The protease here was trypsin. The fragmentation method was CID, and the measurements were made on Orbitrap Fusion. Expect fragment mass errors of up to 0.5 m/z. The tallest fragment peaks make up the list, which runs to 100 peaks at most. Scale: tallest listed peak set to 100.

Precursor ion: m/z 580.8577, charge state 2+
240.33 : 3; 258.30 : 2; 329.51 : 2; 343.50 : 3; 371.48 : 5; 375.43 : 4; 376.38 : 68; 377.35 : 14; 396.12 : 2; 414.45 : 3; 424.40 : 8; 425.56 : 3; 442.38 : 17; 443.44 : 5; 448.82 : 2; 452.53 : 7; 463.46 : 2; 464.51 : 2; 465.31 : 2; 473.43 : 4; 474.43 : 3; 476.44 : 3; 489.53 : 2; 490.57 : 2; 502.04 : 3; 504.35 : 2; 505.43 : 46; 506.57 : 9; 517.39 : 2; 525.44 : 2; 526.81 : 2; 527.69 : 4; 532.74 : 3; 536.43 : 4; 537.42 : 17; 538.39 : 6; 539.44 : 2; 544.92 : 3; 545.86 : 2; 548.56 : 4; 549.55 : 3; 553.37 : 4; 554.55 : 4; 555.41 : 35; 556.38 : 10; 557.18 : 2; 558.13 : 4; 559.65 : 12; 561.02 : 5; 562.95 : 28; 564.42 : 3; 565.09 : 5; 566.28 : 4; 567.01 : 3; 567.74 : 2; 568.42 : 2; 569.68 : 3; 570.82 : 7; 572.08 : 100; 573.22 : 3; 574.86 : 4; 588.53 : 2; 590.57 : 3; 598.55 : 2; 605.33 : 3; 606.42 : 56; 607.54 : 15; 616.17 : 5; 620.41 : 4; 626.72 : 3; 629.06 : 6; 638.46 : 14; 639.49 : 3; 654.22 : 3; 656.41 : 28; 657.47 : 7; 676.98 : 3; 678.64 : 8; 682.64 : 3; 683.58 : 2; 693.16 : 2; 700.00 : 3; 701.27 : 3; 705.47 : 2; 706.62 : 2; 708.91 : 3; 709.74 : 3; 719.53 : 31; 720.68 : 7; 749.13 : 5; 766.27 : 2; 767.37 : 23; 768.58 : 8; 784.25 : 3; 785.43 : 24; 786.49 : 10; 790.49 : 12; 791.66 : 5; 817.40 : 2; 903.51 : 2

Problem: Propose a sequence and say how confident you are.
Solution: GTVLALTEK[TMT6plex] (prob. 99%)

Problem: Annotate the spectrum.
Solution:
258.30: b3
376.38: y1
377.35: y1+i
424.40: b5-H2O
425.56: b5-H2O+i
442.38: b5
443.44: b5+i
505.43: y2
506.57: y2+i
537.42: b6-H2O
538.39: b6-H2O+i
555.41: b6
556.38: b6+i
572.08: prec-H2O(2+)
606.42: y3
607.54: y3+i
638.46: b7-H2O
639.49: b7-H2O+i
656.41: b7
657.47: b7+i
719.53: y4
720.68: y4+i
767.37: b8-H2O
785.43: b8
786.49: b8+i
790.49: y5
791.66: y5+i